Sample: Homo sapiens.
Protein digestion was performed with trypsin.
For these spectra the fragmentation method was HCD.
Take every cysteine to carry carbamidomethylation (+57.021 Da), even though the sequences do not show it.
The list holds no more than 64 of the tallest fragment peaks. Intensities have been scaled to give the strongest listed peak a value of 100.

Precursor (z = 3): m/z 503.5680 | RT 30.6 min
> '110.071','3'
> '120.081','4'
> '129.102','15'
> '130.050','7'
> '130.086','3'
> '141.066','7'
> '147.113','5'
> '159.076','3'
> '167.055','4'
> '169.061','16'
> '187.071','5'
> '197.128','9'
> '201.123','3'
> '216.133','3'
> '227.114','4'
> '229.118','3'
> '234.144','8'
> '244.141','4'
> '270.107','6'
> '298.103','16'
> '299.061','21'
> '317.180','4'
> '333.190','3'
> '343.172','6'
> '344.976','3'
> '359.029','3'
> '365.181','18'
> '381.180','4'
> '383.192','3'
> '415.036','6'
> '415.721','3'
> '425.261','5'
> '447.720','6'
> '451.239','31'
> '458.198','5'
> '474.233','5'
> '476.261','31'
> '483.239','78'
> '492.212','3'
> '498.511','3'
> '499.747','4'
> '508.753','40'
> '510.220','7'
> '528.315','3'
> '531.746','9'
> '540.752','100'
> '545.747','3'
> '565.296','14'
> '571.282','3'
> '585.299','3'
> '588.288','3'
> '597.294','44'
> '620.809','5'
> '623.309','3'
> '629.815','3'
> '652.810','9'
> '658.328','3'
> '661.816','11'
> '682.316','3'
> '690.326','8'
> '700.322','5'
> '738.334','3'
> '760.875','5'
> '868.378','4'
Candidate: EGELDARDLEM[Oxidation]SK
Est. probability: 99%
Mods: oxidation on M11; Molecular formula: C60H101N17O26S; Theoretical neutral mass: 1507.6824 Da; Error: -0.2 ppm; Explained intensity: 73%; Order not fixed by the main ion series: none
Fragment annotation: y9^2+ at 540.752; y8^2+ at 483.239; y10^2+ at 597.294; y9-CH4SO^2+ at 508.753; y8-CH4SO^2+ at 451.239; b3-H2O at 298.103; b2-H2O at 169.061; y1-H2O at 129.102; y10-CH4SO^2+ at 565.296; y11^2+ at 661.816; y11-H2O^2+ at 652.810; y9-H2O^2+ at 531.746; y2 at 234.144; y12^2+ at 690.326; y4 at 510.220; y7^2+ at 447.720; internal DAR at 343.172; y1 at 147.113; y8-H2O^2+ at 474.233; b2 at 187.071; internal DARD at 458.198; y3 at 381.180; b8-H2O at 868.378; y3-CH4SO at 317.180; y5 at 623.309; y6 at 738.334; y12-CH4SO^2+ at 658.328; y4-H2O at 492.212; y1-NH3 at 130.086; y10-H2O^2+ at 588.288; y11-CH4SO^2+ at 629.815; internal LD at 229.118; a2 at 159.076; internal LD-CO at 201.123; y2-H2O at 216.133; y7-CH4SO^2+ at 415.721